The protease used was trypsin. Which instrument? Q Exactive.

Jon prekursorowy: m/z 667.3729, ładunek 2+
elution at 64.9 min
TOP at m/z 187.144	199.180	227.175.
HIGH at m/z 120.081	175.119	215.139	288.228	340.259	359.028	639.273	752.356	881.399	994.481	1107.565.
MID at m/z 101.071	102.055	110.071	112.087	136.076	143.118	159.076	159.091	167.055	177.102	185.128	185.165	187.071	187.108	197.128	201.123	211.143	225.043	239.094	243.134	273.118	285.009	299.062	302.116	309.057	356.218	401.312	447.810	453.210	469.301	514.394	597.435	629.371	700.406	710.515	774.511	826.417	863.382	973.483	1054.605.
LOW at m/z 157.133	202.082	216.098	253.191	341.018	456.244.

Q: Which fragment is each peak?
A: 199.18 a2, 227.18 b2, 175.12 y1, 1107.57 y9, 639.27 y5, 994.48 y8, 881.40 y7, 752.36 y6, 340.26 b3, 215.14 LE-CO internal, 136.08 Y immonium, 356.22 LLE internal, 453.21 y3, 243.13 LE internal, 863.38 y7-H2O, 112.09 R-NH3 immonium, 102.06 E immonium, 469.30 ILLE internal, 159.08 GE-CO internal, 187.07 GE internal, 273.12 y2-NH3

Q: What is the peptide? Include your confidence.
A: LILLELGEYDR (0.99)

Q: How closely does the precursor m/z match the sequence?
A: Compared with the calculated m/z (667.3717), the error amounts to +1.7 ppm.